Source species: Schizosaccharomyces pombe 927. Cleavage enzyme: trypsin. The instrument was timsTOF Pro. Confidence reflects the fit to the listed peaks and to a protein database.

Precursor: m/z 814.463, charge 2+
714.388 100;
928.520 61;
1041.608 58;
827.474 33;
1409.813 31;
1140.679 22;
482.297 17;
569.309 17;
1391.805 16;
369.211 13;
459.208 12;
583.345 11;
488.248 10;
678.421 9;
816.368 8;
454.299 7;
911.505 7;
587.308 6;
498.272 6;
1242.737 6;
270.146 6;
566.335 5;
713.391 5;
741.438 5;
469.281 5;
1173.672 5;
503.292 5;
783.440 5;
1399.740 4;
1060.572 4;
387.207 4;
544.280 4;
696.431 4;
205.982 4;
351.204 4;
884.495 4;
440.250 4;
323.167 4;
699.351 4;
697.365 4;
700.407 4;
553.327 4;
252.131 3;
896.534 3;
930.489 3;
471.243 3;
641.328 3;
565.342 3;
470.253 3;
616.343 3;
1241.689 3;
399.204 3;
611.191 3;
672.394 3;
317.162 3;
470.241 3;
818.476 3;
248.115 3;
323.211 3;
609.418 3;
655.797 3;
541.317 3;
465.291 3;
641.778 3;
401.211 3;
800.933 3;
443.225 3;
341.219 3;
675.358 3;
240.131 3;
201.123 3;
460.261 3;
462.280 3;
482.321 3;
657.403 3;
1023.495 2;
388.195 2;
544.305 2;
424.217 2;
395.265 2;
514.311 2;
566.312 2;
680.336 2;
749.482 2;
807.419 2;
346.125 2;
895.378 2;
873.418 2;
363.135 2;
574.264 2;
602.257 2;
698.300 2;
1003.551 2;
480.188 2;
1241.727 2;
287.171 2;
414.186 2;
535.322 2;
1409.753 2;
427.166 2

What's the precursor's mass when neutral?
Neutral mass = 2 × (m/z − 1.00728) = 1626.911 Da.

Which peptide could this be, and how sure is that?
{"FAPATVITIPNQLSR": "confident"}

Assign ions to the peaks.
503.29 [y4], 714.39 [y6 +PN], 827.47 [y7 +I], 928.52 [y8 +T], 1041.61 [y9 +I], 1140.68 [y10 +V], 1241.73 [y11 +T], 1409.81 [y13 +PA], 387.21 [b4], 488.25 [b5 +T], 587.31 [b6 +V], 700.41 [b7 +I], 697.37 [y6-NH3], 911.51 [y8-NH3], 1391.81 [y13-H2O], 470.24 [b5-H2O], 569.31 [b6-H2O], 783.44 [b8-H2O], 896.53 [b9-H2O], 201.12 [TV internal], 270.15 [PAT internal], 369.21 [PATV internal], 443.23 [NQLS internal], 482.30 [PATVI internal], 583.35 [PATVIT internal]

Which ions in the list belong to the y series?
y4, y6, y7, y8, y9, y10, y11 and y13.